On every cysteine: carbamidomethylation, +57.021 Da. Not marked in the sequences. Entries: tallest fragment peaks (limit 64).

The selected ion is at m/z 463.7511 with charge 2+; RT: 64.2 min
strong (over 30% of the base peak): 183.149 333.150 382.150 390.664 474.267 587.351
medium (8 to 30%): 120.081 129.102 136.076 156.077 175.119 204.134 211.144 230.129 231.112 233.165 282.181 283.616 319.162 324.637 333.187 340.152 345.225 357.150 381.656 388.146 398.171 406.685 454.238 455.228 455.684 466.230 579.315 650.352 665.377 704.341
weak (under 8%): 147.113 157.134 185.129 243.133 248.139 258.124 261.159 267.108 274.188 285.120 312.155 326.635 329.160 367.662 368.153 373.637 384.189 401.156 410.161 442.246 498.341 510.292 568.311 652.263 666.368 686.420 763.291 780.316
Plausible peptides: {"(-17.03)-QEVLEAVR": 0.99}
PTMs: cyclisation to pyroglutamate on the N-terminus | Calculated monoisotopic mass: 925.4869 Da | Matched intensity: 16%
Peaks accounted for: 175.12 -> y(1); 274.19 -> y(2); 312.16 -> a(3); 340.15 -> b(3); 345.23 -> y(3); 474.27 -> y(4); 587.35 -> y(5); 686.42 -> y(6)

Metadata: The sample was prepared from Moorella thermoacetica ATCC 39073. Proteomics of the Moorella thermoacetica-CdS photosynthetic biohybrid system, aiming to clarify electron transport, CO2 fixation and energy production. Recorded for this sample: strain: ATCC 39073. enzyme=trypsin. MS/MS on Orbitrap Fusion Lumos, fragmentation by HCD.